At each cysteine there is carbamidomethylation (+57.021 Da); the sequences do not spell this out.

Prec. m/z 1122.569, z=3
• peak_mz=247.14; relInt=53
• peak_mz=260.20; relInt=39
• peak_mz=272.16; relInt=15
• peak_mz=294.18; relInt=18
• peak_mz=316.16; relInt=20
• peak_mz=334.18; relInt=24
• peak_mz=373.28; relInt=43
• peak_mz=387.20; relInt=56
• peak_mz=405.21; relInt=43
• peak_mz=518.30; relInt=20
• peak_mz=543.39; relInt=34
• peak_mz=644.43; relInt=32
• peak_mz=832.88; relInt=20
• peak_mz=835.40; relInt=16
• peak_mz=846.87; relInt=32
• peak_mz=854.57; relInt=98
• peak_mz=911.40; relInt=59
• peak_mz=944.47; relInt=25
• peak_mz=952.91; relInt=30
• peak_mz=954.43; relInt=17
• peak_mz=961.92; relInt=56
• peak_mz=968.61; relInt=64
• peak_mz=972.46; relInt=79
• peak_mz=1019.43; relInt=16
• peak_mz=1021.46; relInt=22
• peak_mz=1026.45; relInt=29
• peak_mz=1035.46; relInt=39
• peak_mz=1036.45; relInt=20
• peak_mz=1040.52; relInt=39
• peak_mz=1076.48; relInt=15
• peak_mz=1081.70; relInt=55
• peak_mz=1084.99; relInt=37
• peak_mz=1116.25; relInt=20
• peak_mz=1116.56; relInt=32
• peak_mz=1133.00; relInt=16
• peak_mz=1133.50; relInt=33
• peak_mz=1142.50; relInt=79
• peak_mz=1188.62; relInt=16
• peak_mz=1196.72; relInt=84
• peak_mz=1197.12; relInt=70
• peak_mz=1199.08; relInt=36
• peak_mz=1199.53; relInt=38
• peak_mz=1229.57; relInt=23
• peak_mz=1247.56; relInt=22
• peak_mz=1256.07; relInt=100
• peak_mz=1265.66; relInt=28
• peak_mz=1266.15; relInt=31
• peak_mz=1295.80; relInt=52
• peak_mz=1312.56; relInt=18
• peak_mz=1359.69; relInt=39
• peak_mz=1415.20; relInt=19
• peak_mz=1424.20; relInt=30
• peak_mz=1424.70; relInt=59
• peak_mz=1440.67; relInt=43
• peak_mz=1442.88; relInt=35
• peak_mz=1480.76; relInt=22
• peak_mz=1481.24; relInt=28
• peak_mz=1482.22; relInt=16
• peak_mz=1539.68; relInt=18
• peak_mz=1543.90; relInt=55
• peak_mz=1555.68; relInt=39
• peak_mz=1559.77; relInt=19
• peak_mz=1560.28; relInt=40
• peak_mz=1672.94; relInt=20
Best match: FVSAIEGMHPNQEDHETFVDINPLTGIILK as its M+1 isotope
Probability correct: 0.90
Modifications: none; Elemental formula: C151H234N38O47S; Matched intensity: 81%; Source protein: Lysosome membrane protein 2 (SCARB2, Q14108); Position in protein: 349-378; Protein's organism: Homo sapiens; Residues the ladder does not order: F1-V2, G7-M8, P10-E13, P23-L24, G26-I27, L29-K30
Assignments: 260.20 y2, 373.28 y3, 543.39 y5, 644.43 y6, 854.57 y8, 968.61 y9, 1081.70 y10, 1196.72 y11, 1295.80 y12, 1543.90 y14, 1672.94 y15, 1197.12 y21(2+), 1359.69 y24(2+), 1424.20 y25(2+), 1480.76 y26(2+), 1559.77 y28(2+), 247.14 b2, 334.18 b3, 405.21 b4, 518.30 b5, 835.40 b8, 972.46 b9, 1440.67 b13, 1555.68 b14, 846.87 b15(2+), 911.40 b16(2+), 961.92 b17(2+), 1035.46 b18(2+), 1084.99 b19(2+), 1142.50 b20(2+), 1256.07 b22(2+), 1188.62 y21-17(2+), 1415.20 y25-18(2+), 316.16 b3-18, 387.20 b4-18, 952.91 b17-18(2+), 1026.45 b18-18(2+), 1076.48 b19-17(2+), 1133.50 b20-18(2+), 1247.56 b22-17(2+), 944.47 a9, 1116.56 prec-17(3+), 272.16 int(SAI), 1424.70 y25(2+) 13C, 1560.28 y28(2+) 13C

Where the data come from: The sample was taken from Homo sapiens. Sample conditions: strain: HCA2-hTert; material: primary fibroblasts; genotype: ATG5 knockout; treatment: heavy SILAC labeling (13C6 Arg, 13C6 Lys); time: 4 days of labeling; medium: SILAC MEM with 15% dialyzed FBS; setting: confluent quiescent culture; fraction: 6. Protease for the digest: trypsin. Method used for fragmentation: HCD.